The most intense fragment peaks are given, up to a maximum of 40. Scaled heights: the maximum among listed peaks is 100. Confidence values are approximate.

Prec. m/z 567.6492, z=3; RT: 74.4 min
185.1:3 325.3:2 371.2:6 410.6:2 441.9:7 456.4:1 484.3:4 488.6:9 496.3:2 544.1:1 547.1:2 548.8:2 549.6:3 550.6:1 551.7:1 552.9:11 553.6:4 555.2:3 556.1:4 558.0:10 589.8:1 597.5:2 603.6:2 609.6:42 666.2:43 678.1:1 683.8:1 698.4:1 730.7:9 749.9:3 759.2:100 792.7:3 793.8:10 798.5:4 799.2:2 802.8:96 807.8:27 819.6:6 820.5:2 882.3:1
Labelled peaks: b2 (185.1), b4 (371.2), b8^2 (441.9), b5 (484.3), y8^2 (488.6), y4 (496.3), y9^2 (552.9), y10^2 (609.6), y11^2 (666.2), y12^2 (730.7), y13-H2O^2 (749.9), y13^2 (759.2), y14-H2O^2 or y14-NH3^2 (793.8), y14^2 (802.8), y7 (819.6), y7 isotope (820.5)
Peptide call: PSGEIIERPILSSFR
How sure: firm, 99%
Also possible: nothing close
Modified residues: none
Error: +0.0 ppm
Share of listed intensity explained: 81%
Bond coverage: 9 of 14

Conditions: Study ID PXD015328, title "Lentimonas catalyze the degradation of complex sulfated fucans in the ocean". Sample conditions: organism: Lentimonas sp; material: cells; extract: soluble proteins, in-gel tryptic digest. Enzyme: trypsin. Spectra were acquired by CID fragmentation; the instrument was LTQ Orbitrap. Fragments were measured at unit resolution, so match them within 0.5 m/z.